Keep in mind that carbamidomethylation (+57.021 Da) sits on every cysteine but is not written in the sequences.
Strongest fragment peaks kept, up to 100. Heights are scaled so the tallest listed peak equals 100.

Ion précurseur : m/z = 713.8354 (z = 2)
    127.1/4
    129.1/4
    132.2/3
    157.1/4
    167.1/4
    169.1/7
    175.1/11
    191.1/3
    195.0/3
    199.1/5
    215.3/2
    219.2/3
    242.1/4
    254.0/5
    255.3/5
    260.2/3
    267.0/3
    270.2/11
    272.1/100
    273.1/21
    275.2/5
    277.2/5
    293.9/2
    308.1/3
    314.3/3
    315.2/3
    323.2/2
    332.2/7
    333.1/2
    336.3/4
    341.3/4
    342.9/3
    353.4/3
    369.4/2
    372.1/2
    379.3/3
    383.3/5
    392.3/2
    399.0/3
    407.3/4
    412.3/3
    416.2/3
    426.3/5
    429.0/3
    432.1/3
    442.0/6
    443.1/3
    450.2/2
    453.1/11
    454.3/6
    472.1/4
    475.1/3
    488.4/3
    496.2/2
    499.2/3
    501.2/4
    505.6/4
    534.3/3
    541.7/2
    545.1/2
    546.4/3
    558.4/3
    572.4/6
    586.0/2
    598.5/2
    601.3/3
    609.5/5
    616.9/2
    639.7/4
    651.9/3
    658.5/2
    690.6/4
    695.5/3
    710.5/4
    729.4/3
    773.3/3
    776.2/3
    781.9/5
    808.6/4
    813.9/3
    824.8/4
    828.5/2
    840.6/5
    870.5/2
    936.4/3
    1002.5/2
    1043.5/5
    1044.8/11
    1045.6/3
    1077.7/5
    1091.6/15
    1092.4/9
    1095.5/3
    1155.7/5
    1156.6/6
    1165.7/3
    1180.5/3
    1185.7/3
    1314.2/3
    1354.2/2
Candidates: none found

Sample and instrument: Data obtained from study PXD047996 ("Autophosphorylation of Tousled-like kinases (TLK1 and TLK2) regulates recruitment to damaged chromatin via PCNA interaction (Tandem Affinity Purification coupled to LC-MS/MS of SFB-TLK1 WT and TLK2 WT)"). Sample origin: Homo sapiens. The study asks how Tousled-like kinases TLK1 and TLK2 are recruited to damaged chromatin. This dataset holds tandem affinity purification mass spectrometry of tagged wild-type TLK1 and TLK2 expressed in HEK293T cells to identify their interaction partners. The sample: strain: HEK293T; material: cell lysate, soluble fraction; genotype: overexpression of SFB-tagged TLK2 wild type; treatment: bait SFB-TLK2; time: 24 hours after transfection; medium: DMEM with 10% fetal bovine serum; extract: tandem affinity purification (streptavidin, S-protein). The mass spectrometer used for acquisition was Orbitrap Fusion. Fragment m/z values are accurate only to about 0.5.